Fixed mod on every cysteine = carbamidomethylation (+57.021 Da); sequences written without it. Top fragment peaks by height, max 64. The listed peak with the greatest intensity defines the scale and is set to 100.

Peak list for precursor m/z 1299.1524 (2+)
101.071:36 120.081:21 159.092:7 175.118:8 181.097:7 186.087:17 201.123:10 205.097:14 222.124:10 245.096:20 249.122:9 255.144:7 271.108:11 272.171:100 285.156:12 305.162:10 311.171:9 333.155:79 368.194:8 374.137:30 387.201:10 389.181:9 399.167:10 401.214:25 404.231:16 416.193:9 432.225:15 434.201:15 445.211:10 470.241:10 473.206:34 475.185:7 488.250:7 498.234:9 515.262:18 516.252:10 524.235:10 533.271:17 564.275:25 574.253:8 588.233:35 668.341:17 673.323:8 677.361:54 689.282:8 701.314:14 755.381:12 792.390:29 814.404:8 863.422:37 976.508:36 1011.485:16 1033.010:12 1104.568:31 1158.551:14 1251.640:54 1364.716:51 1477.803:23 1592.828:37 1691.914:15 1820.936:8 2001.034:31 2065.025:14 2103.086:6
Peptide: FGQVTPM[Oxidation]EVDILFQLADLYEPR
Certainty: 99%
Other candidates: none
Modified residues: oxidation on M7; Elemental formula: C119H181N27O36S; Error: +0.7 ppm; Cleavages seen: 19 of 21; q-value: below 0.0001; Order not fixed by the main ion series: F1-G2, P6-M7
Peak annotations:
101.071 36 Q immonium
120.081 21 F immonium
159.092 7 ?
175.118 8 y1
181.097 7 ?
186.087 17 int. GQ
201.123 10 int. VT
205.097 14 b2
222.124 10 ?
245.096 20 int. PM[Oxidation]
249.122 9 ?
255.144 7 y2-NH3
271.108 11 ?
272.171 100 y2
285.156 12 int. GQV
305.162 10 a3
311.171 9 ?
333.155 79 b3
368.194 8 ?
374.137 30 int. PM[Oxidation]E
387.201 10 ?
389.181 9 ?
399.167 10 ?
401.214 25 y3
404.231 16 a4
416.193 9 ?
432.225 15 b4
434.201 15 ?
445.211 10 int. VTPM[Oxidation]
470.241 10 ?
473.206 34 int. PM[Oxidation]EV
475.185 7 int. TPM[Oxidation]E
488.250 7 ?
498.234 9 ?
515.262 18 b5-H2O
516.252 10 ?
524.235 10 ?
533.271 17 b5
564.275 25 y4
574.253 8 ?
588.233 35 int. PM[Oxidation]EVD
668.341 17 ?
673.323 8 ?
677.361 54 y5
689.282 8 ?
701.314 14 int. PM[Oxidation]EVDI
755.381 12 ?
792.390 29 y6
814.404 8 ?
863.422 37 y7
976.508 36 y8
1011.485 16 ?
1033.010 12 y17++
1104.568 31 y9
1158.551 14 ?
1251.640 54 y10
1364.716 51 y11
1477.803 23 y12
1592.828 37 y13
1691.914 15 y14
1820.936 8 y15
2001.034 31 y17-CH4SO
2065.025 14 y17
2103.086 6 ?

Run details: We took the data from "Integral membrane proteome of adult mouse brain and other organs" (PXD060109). Organism(s): Mus musculus. Sample details: genotype: wild type; material: heart; extract: integral membrane fraction (carbonate-extracted); time: adult. The protease used was trypsin.